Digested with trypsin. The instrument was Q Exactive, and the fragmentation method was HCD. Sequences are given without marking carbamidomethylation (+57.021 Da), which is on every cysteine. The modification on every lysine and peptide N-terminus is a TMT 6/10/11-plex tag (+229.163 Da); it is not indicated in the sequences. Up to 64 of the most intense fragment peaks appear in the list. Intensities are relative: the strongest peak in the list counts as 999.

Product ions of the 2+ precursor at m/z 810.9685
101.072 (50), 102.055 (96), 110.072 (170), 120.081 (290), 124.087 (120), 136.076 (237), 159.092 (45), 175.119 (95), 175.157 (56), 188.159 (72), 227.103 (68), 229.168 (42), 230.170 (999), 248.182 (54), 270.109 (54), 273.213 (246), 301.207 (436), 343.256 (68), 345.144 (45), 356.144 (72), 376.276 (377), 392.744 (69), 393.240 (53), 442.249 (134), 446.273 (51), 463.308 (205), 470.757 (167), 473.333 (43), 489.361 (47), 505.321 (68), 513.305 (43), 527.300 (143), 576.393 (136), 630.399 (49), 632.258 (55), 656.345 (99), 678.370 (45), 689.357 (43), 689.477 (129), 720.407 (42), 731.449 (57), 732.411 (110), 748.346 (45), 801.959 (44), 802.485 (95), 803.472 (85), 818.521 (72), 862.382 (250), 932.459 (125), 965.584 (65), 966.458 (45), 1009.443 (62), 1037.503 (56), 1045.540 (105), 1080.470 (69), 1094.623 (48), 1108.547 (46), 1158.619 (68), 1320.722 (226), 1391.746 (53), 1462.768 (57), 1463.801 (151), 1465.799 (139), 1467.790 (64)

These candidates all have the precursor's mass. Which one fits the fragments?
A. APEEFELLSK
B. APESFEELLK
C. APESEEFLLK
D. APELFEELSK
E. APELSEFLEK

Selected: A, APEEFELLSK.

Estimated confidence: 99%
Marked peaks:
| m/z | ion |
|---|---|
| 102.055 | imm(E) |
| 120.081 | imm(F) |
| 230.170 | tag ion |
| 273.213 | a1 |
| 301.207 | b1 |
| 356.144 | internal-PEE |
| 376.276 | y1 |
| 463.308 | y2 |
| 527.300 | b3 |
| 576.393 | y3 |
| 632.258 | internal-PEEFE |
| 656.345 | b4 |
| 689.477 | y4 |
| 801.959 | parent-H2O^2 |
| 818.521 | y5 |
| 932.459 | b6 |
| 965.584 | y6 |
| 1045.540 | b7 |
| 1094.623 | y7 |
| 1158.619 | b8 |
| 1320.722 | y9 |